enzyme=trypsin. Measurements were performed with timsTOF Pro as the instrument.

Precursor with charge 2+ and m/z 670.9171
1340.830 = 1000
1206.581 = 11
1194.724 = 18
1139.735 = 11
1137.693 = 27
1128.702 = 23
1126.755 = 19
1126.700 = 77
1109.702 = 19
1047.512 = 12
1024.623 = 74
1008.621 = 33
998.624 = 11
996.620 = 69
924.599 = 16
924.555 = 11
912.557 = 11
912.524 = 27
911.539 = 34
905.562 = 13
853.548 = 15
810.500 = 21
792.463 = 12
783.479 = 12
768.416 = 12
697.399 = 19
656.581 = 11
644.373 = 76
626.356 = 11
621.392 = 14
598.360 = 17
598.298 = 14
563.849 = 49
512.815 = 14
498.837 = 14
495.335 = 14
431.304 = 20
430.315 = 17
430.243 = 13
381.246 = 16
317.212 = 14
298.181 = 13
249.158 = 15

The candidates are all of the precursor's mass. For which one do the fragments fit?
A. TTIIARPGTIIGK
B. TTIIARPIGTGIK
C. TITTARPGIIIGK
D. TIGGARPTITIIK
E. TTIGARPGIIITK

C - TITTARPGIIIGK. Matched ions (b and y): 6 for A, 4 for B, 10 for C, 3 for D and 2 for E.

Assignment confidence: 99%
Assignments:
298.181: b3-H2O
430.243: internal-TTAR
512.815: b10²⁺
563.849: y11²⁺
626.356: b6-H2O
644.373: b6
853.548: y8
911.539: b9
924.599: y9
996.620: a10
1008.621: y10-NH3
1024.623: b10
1109.702: a11
1126.700: y11
1137.693: b11
1194.724: b12
1340.830: precursor